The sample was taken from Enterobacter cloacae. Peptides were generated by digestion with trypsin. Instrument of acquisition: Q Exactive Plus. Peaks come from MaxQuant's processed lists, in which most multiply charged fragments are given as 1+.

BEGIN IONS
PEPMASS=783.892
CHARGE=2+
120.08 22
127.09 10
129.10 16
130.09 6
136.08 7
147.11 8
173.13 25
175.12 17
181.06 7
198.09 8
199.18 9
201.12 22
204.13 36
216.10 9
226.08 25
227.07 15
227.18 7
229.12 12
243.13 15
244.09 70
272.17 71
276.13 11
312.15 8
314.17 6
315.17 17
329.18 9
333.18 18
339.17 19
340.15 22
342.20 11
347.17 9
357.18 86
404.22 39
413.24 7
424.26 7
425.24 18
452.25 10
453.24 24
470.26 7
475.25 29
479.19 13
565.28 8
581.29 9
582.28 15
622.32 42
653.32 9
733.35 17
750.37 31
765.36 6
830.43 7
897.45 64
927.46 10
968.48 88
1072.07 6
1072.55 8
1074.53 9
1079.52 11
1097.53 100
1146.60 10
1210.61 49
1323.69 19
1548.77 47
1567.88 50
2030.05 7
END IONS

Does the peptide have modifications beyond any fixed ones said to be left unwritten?
No reportable modification.

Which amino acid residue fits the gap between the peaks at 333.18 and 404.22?
The residue matching the gap of 71.04 is alanine (A), residue mass 71.04.

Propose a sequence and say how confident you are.
QDLLEAFQFAAEGK (0.99)

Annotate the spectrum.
[(1097.53, "y10"), (968.48, "y9"), (357.18, "b3"), (244.09, "b2"), (897.45, "y8"), (1210.61, "y11"), (622.32, "y6"), (404.22, "y4"), (204.13, "y2"), (475.25, "y5"), (226.08, "b2-H2O"), (453.24, "b4-NH3"), (201.12, "internal DL-CO"), (340.15, "b3-NH3"), (120.08, "F immonium"), (339.17, "b3-H2O"), (1323.69, "y12"), (333.18, "y3"), (315.17, "y3-H2O"), (733.35, "y7-NH3"), (129.10, "y1-H2O"), (243.13, "internal LE"), (582.28, "b5-NH3"), (227.07, "b2-NH3"), (229.12, "internal DL"), (342.20, "internal DLL"), (1079.52, "y10-H2O"), (276.13, "internal FQ"), (452.25, "b4-H2O"), (927.46, "b8-H2O"), (653.32, "b6-NH3"), (347.17, "internal AFQ"), (1074.53, "b9-H2O"), (329.18, "a3"), (581.29, "b5-H2O"), (216.10, "a2"), (199.18, "internal LL-CO"), (147.11, "y1"), (227.18, "internal LL"), (470.26, "b4"), (130.09, "y1-NH3"), (314.17, "internal LEA")]

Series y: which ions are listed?
y1, y2, y3, y4, y5, y6, y8, y9, y10, y11 and y12.

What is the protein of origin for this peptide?
alcohol dehydrogenase (TUM16652_35550, A0ABD0BUM3), residues 288 to 301 (shared; other genes: 1).